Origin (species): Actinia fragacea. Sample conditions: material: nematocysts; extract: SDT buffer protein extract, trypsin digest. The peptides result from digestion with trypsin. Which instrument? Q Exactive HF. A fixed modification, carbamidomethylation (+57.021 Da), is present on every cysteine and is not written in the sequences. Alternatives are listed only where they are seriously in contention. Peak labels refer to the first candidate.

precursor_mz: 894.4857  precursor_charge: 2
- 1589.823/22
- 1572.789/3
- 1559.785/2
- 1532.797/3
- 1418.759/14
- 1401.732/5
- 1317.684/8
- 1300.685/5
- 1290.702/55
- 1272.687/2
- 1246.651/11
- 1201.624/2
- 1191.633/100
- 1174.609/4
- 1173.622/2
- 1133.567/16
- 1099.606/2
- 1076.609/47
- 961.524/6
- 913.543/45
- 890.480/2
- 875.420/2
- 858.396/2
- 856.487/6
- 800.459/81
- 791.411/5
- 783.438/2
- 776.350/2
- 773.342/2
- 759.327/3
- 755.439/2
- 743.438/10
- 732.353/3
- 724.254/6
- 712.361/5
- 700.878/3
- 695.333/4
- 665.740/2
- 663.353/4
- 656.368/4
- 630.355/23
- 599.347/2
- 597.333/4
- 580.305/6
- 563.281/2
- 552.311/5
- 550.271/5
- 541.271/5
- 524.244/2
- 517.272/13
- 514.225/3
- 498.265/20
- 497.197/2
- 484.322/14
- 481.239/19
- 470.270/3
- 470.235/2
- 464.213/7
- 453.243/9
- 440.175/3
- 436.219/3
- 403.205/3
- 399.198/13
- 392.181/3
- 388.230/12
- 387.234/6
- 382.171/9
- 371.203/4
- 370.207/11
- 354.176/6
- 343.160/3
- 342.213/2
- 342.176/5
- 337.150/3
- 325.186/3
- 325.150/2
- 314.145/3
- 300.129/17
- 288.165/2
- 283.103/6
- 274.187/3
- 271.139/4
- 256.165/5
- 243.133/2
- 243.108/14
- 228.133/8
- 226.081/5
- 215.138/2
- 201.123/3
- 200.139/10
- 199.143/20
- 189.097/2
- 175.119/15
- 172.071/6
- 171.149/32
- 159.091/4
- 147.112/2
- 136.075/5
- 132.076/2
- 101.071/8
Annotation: 175.12 -> y1 +R | 274.19 -> y2 +V | 388.23 -> y3 +N | 517.27 -> y4 +E | 630.36 -> y5 +L | 743.44 -> y6 +L | 800.46 -> y7 +G | 913.54 -> y8 +L | 1076.61 -> y9 +Y | 1191.63 -> y10 +D | 1290.70 -> y11 +V | 1418.76 -> y12 +Q | 1532.80 -> y13 +N | 1589.82 -> y14 +G | 199.14 -> b2 +VV | 256.17 -> b3 +G | 370.21 -> b4 +N | 498.27 -> b5 +Q | 597.33 -> b6 +V | 712.36 -> b7 +D | 875.42 -> b8 +Y | 371.20 -> y3-NH3 | 783.44 -> y7-NH3 | 1173.62 -> y10-H2O | 1174.61 -> y10-NH3 | 1272.69 -> y11-H2O | 1401.73 -> y12-NH3 | 700.88 -> y12-H2O(2+) | 1572.79 -> y14-NH3 | 481.24 -> b5-NH3 | 580.31 -> b6-NH3 | 695.33 -> b7-NH3 | 858.40 -> b8-NH3 | 171.15 -> a2 | 342.21 -> a4 | 470.27 -> a5 | 172.07 -> int. GN | 200.14 -> int. QV-CO | 215.14 -> int. LE-CO | 228.13 -> int. QV | 243.11 -> int. NQ | 243.13 -> int. LE | 271.14 -> int. VGN | 300.13 -> int. GNQ | 342.18 -> int. NQV | 343.16 -> int. QVD | 392.18 -> int. DYL | 399.20 -> int. VGNQ | 101.07 -> immonium Q | 136.08 -> immonium Y
Leading candidate: VVGNQVDYLGLLENVR, probability 99%
Elemental formula: C79H130N22O25
Backbone bonds with an ion: 14 of 15
Neutral mass: 1786.957 Da